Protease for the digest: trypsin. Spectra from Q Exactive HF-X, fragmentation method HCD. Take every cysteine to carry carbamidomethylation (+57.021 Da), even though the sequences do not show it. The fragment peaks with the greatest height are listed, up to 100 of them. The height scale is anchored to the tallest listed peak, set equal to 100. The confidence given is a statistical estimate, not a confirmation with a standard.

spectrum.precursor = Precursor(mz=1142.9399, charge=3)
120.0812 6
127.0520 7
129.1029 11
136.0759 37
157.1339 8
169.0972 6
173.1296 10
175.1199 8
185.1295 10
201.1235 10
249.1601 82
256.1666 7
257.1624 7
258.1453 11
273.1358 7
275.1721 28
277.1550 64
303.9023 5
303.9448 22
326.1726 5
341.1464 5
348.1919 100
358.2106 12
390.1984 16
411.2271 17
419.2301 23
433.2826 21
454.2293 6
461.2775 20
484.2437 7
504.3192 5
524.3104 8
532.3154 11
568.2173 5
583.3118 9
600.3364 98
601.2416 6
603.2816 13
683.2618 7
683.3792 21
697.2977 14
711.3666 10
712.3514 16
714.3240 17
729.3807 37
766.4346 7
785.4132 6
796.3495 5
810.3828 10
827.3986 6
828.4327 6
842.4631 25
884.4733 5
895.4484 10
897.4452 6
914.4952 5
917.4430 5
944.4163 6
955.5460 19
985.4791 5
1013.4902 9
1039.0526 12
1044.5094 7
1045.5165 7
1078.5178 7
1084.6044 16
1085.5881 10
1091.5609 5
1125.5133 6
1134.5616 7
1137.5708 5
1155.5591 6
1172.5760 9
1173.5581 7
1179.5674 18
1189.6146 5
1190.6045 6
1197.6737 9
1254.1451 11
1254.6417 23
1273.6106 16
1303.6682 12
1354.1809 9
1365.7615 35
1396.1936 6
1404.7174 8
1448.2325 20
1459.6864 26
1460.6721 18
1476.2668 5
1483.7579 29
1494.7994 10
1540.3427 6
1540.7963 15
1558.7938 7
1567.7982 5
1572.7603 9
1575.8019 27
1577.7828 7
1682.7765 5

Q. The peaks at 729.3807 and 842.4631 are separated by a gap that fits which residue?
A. Between the peaks lies a gap of 113.0824, matching leucine or isoleucine (L/I), for which the residue mass is 113.0841.

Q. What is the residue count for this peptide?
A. The peptide is 31 residues long.

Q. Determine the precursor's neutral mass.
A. Computed: 3425.798 Da. Method: (m/z − 1.00728) × 3.

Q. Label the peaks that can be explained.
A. y1-H2O (129.1029) | immonium Y (136.0759) | internal IA-CO (157.1339) | internal PA (169.0972) | internal TV-CO (173.1296) | internal IA (185.1295) | internal TV (201.1235) | a2 (249.1601) | internal AIA (256.1666) | y2-H2O (257.1624) | y2-NH3 (258.1453) | y2 (275.1721) | b2 (277.1550) | internal VEP (326.1726) | b3 (348.1919) | y3 (390.1984) | internal EPAL (411.2271) | a4 (433.2826) | internal PIDQ (454.2293) | b4 (461.2775) | internal EPEK (484.2437) | a5 (504.3192) | internal PALEL (524.3104) | b5 (532.3154) | y5-NH3 (583.3118) | y5 (600.3364) | y12^2 (683.3792) | y6-H2O (711.3666) | y6-NH3 (712.3514) | y6 (729.3807) | y7 (842.4631) | b17^2 (917.4430) | y8 (955.5460) | y18^2 (1039.0526) | y9 (1084.6044) | y21^2 (1189.6146) | y10 (1197.6737) | y22^2 (1254.1451) | y22^2 M+1 (1254.6417) | y23^2 (1303.6682) | y24^2 (1354.1809) | y12 (1365.7615) | y25-NH3^2 (1396.1936) | y25^2 (1404.7174) | y26^2 (1448.2325) | y27^2 (1483.7579) | y13 (1494.7994) | b15-H2O (1558.7938) | b29-H2O^2 (1567.7982) | y29^2 (1575.8019)

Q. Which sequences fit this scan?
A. YIAIASTTVETAEPEKEVEPALELLEPIDQK
Match probability: 90%

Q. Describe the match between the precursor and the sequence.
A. The calculated value is m/z 1142.9308, and the resulting error is +8.0 ppm.

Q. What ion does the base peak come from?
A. m/z 348.1919 is labelled b3, which refers to the first 3 residues (YIA), charge 1+.

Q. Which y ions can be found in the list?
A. y2, y3, y5, y6, y7, y8, y9, y10, y12, y13, y18, y21, y22, y23, y24, y25, y26, y27 and y29.